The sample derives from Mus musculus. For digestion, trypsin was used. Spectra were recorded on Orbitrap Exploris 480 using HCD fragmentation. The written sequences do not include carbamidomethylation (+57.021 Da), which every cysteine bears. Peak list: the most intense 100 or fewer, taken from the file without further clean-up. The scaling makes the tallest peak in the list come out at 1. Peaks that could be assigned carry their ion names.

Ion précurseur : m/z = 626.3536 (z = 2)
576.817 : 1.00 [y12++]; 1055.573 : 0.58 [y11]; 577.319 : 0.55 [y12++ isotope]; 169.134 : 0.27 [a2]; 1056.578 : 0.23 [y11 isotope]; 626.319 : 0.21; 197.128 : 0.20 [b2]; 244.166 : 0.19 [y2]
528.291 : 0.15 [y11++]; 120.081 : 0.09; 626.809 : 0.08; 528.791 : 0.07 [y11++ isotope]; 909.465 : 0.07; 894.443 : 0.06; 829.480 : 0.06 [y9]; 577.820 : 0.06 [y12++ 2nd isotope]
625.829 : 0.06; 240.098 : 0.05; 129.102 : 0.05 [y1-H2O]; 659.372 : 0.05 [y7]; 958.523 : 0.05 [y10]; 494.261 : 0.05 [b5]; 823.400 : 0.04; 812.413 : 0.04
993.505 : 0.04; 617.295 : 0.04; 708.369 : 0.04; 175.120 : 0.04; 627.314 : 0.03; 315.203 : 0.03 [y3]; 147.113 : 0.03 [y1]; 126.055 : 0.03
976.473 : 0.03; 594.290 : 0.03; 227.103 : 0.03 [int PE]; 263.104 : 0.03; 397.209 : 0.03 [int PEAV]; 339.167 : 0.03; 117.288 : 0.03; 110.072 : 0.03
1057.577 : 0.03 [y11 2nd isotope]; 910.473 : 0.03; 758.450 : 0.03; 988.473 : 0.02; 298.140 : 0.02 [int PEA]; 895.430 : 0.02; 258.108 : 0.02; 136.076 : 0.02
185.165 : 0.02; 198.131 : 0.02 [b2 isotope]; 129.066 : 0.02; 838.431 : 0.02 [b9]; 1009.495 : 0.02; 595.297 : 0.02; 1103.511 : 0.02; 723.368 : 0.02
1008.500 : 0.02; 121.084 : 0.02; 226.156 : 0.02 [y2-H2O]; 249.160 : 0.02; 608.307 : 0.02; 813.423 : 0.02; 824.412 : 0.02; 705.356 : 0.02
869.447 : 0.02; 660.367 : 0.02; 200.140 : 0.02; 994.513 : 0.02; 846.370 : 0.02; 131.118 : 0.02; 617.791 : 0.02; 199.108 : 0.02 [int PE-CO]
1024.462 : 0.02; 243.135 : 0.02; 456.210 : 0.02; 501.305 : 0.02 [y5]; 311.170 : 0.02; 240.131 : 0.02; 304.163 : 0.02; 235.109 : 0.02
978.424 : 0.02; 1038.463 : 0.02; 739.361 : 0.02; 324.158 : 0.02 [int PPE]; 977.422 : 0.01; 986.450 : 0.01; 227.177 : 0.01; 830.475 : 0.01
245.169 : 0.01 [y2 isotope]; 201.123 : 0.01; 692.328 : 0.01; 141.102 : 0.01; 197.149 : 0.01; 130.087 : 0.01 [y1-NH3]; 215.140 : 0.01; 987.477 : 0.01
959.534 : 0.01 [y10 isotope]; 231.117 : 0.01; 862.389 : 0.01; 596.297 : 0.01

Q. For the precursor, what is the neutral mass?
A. Taking the proton mass 1.00728 off the m/z and then multiplying by 2 gives 1250.693 Da.

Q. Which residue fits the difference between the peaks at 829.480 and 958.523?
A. With a residue mass of 129.043, glutamate (E) matches the gap of 129.043.

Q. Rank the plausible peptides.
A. VPPEAVSASVAPK
Match probability: 0.99
Lower-ranked matches: nothing close

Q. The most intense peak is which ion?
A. m/z 576.817 = y12++; the last 12 residues (PPEAVSASVAPK), charge 2+.

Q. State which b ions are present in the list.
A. b2, b5 and b9.

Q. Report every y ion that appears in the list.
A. y1, y2, y3, y5, y7, y9, y10, y11 and y12.

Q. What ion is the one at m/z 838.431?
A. It is b9 at m/z 838.431: the first 9 residues (VPPEAVSAS), charge 1+.